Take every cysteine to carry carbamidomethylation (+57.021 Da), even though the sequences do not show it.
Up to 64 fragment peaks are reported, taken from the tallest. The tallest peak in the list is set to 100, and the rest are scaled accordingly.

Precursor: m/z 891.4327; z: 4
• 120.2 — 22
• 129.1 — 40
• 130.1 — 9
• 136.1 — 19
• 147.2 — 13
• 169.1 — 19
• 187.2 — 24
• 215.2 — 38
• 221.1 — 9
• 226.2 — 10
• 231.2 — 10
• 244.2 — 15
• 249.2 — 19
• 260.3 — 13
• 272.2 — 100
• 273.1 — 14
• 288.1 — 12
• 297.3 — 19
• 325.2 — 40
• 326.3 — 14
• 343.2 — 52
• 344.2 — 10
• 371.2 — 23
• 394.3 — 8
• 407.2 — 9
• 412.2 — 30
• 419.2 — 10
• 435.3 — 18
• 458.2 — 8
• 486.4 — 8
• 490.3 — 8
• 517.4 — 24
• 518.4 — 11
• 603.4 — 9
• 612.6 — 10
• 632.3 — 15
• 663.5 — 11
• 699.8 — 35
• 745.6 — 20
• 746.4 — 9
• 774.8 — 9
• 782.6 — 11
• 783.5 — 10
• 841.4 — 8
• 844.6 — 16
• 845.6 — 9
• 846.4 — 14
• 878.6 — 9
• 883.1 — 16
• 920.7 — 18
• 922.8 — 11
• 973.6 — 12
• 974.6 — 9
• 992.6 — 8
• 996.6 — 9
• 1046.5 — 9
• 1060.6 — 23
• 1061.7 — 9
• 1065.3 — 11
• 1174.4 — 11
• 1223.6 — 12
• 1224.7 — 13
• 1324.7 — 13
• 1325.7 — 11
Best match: VDGVFTADPAKDPSATM[Oxidation]YDQLTYSEVLDKELK [0.99]
Monoisotopic mass: 3561.7073 Da
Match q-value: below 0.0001
Neutral mass: 3561.702 Da
Labelled peaks:
- b3, 272.2
- a4, 343.2
- y1-H2O, 129.1
- b2, 215.2
- y4, 517.4
- a2, 187.2
- b4, 371.2
- y9, 1060.6
- F immonium, 120.2
- y6, 745.6
- Y immonium, 136.1
- y7, 844.6
- y5, 632.3
- a3, 244.2
- y11, 1324.7
- y1, 147.2
- y2, 260.3
- y8, 973.6
- y10, 1223.6
- y15++, 922.8
- y20++, 1174.4
- y11 iso1, 1325.7
- y6 iso1, 746.4
- y9 iso1, 1061.7
- y17++, 1046.5
- y7 iso1, 845.6
- y8 iso1, 974.6
- a5, 490.3

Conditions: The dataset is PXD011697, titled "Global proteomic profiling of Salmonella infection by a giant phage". The protease used was trypsin. The peptides were measured on Orbitrap Fusion Lumos. MS2 resolution: low (0.5 m/z tolerance).